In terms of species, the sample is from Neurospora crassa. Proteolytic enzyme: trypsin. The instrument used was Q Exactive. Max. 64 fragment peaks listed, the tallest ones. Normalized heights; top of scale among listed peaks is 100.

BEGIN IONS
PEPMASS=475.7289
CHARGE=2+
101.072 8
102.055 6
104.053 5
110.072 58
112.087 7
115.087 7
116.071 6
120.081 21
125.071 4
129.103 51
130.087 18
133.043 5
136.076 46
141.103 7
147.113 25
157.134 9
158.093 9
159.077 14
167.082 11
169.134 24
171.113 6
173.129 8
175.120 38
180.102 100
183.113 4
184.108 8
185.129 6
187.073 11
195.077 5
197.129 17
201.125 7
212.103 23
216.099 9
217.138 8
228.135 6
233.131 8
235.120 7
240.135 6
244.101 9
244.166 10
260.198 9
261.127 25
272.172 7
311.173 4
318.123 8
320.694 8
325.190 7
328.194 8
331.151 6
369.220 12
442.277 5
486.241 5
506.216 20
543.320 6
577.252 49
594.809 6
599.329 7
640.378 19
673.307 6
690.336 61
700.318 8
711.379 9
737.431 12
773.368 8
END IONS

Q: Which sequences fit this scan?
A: LM(+15.99)IAGNC(+57.02)R
Assignment confidence: 98%
Alternative assignments: n/a

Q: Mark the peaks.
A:
ion	m/z
immonium M	104.05
immonium R-NH3	112.09
immonium C(cam)	133.04
y1-NH3	158.09
y1	175.12
b2-CH4SO	197.13
a2	233.13
b2	261.13
y2-NH3	318.12
y4	506.22
y5	577.25
y6-NH3	673.31
y6	690.34
y7-CH4SO	773.37

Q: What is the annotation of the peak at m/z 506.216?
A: m/z 506.216 is y4: the last 4 residues (GNCR), charge 1+.

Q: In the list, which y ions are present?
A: y1, y4, y5 and y6.

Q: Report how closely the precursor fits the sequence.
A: A theoretical m/z of 475.7310 puts the error at -4.3 ppm.